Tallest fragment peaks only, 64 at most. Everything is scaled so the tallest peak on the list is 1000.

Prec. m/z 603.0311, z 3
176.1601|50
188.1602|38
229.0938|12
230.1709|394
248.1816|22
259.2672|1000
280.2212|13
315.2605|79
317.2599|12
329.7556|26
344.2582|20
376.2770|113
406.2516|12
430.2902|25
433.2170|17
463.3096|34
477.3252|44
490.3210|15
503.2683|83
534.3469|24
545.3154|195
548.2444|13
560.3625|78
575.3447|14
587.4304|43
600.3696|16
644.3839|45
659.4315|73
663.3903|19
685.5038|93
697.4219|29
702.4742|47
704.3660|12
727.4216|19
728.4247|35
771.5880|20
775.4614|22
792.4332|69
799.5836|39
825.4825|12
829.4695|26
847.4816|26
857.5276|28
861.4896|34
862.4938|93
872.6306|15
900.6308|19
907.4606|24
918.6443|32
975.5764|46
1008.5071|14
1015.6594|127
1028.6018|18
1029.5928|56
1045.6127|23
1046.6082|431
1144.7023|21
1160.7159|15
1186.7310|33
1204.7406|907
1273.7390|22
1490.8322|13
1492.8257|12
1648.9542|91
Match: [TMT6plex]-K[TMT6plex]VLTN[Deamidated]EEASK[TMT6plex]
Est. probability: 90%
Modifications: a TMT 6/10/11-plex tag on the N-terminus, a TMT 6/10/11-plex tag on K1, deamidation on N5 and a TMT 6/10/11-plex tag on K10
Chemical formula: C71[13C]12H142N15[15N]3O25
Bond coverage: 8 of 9
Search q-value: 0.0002
Taxon: Bacillus subtilis
Peaks accounted for: whole tag at 230.17, b5 at 1015.66, y1 at 376.28, y5 at 792.43, b1 at 587.43, b3 at 799.58, y2 at 463.31, y3 at 534.35, y6 at 907.46, b7 at 1273.74, b6 at 1144.70, a3 at 771.59, b4 at 900.63, y4 at 663.39, a4 at 872.63, y7 at 1008.51

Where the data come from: Organism(s): Bacillus subtilis PY79. The sample: strain: PY79; material: mature spores; extract: high pH reversed-phase peptide fraction; fraction: 4. Proteins were cut into peptides with trypsin. MS used: Orbitrap Fusion.